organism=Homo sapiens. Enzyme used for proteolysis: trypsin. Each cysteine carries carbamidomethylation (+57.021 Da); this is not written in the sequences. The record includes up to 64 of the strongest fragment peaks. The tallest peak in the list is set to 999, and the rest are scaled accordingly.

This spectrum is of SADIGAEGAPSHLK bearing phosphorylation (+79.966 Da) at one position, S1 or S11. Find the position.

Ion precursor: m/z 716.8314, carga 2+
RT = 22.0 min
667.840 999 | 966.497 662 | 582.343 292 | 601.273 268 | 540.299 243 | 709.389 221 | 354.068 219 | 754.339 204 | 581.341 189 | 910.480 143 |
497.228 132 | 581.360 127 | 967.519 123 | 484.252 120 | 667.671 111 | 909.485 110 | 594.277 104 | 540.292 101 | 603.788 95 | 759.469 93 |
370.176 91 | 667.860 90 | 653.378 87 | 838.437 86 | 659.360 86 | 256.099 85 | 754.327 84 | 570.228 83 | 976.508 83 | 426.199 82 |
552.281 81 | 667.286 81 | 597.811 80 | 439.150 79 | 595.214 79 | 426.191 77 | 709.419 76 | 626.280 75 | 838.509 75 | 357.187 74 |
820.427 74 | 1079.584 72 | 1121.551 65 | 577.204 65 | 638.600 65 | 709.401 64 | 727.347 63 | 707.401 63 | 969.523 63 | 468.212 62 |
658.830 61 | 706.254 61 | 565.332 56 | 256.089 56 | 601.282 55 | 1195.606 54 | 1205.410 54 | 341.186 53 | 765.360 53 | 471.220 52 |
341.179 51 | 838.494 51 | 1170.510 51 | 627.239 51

Site = S1; peptide = S[+79.9663]ADIGAEGAPSHLK. The observation of b3 at 354.068, y5 at 581.341 and y10 at 966.497 is consistent with S1 and inconsistent with S11.

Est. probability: 99%
Peak identities:
- 667.840: prec-H3PO4++
- 966.497: y10
- 354.068: b3
- 754.339: b9-H3PO4
- 581.341: y5
- 497.228: b6-H3PO4
- 909.485: y9
- 540.292: y11++
- 838.437: y8
- 426.199: b5-H3PO4
- 597.811: y12++
- 595.214: b6
- 626.280: b7-H3PO4
- 820.427: y8-H2O
- 1079.584: y11
- 577.204: b6-H2O
- 709.401: y7
- 706.254: b7-H2O
- 256.089: b3-H3PO4